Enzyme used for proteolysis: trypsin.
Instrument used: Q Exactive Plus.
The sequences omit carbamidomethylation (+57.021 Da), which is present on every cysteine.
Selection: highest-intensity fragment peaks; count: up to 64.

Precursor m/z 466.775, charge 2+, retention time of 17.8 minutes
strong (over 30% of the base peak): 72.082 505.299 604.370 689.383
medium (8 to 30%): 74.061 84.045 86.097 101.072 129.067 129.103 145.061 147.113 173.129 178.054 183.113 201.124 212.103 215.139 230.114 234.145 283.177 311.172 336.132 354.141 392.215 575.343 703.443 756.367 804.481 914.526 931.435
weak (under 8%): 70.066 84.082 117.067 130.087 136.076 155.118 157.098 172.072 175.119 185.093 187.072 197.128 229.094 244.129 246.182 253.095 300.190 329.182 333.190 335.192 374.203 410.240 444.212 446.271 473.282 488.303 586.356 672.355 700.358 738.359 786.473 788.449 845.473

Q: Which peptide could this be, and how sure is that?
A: GATVVIGTSK
Confidence in the match: 99%
Next best: none in contention

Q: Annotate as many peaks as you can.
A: 72.082 is imm(V) | 74.061 is imm(T) | 84.082 is imm(K-NH3) | 86.097 is imm(L/I) | 101.072 is a2 | 129.067 is b2 | 129.103 is y1-H2O | 130.087 is y1-NH3 | 147.113 is y1 | 173.129 is int(TV-CO) | 183.113 is int(TV-H2O) | 201.124 is int(TV) | 212.103 is b3-H2O | 230.114 is b3 | 234.145 is y2 | 300.190 is int(TVV) | 311.172 is b4-H2O | 329.182 is b4 | 335.192 is y3 | 374.203 is y4-H2O | 392.215 is y4 | 410.240 is b5-H2O | 505.299 is y5 | 586.356 is y6-H2O | 604.370 is y6 | 703.443 is y7 | 786.473 is y8-H2O | 804.481 is y8
Looks chimeric with: SGVNSELVK (2+, m/z 466.76): 145.061 is b2 | 244.129 is b3 | 246.182 is y2 | 575.343 is y5 | 689.383 is y6 | 788.449 is y7 | 845.473 is y8